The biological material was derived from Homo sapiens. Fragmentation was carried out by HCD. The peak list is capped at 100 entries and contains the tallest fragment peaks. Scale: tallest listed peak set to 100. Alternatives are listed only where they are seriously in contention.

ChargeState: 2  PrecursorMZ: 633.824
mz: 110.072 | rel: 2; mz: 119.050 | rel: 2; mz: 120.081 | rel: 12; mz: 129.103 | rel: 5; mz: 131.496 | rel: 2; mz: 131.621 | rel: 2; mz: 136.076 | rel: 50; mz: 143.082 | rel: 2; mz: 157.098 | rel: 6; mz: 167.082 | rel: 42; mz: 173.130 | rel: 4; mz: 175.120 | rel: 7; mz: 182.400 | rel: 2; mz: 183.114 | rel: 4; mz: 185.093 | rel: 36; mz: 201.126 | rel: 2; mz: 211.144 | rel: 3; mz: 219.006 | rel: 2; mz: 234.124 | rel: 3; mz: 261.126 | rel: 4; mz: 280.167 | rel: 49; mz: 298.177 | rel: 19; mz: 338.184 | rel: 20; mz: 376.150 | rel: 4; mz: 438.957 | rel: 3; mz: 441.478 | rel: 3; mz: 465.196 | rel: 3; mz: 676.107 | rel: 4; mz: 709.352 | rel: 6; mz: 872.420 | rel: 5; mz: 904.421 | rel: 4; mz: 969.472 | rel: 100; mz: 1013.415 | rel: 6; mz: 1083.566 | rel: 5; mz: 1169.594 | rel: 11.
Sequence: PSLPYLEQ[Deamidated]YR
Confidence: 0.99
Not ruled out: -
Modifications: deamidation on Q8
Chemical formula: C59H87N13O18
Intensity explained: 85%
Bonds covered: 7 of 9
Precursor neutral mass: 1265.633 Da
Annotation: [(136.076, "Imm-Y"), (157.098, "a_2"), (167.082, "b_2-18"), (173.130, "int. SL-28"), (175.120, "y_1"), (183.114, "int. SL-18"), (185.093, "b_2"), (201.126, "int. SL"), (211.144, "int. LP"), (261.126, "int. PY"), (280.167, "b_3-18"), (298.177, "b_3"), (338.184, "y_2"), (709.352, "y_5"), (872.420, "y_6"), (969.472, "y_7"), (1169.594, "y_9")]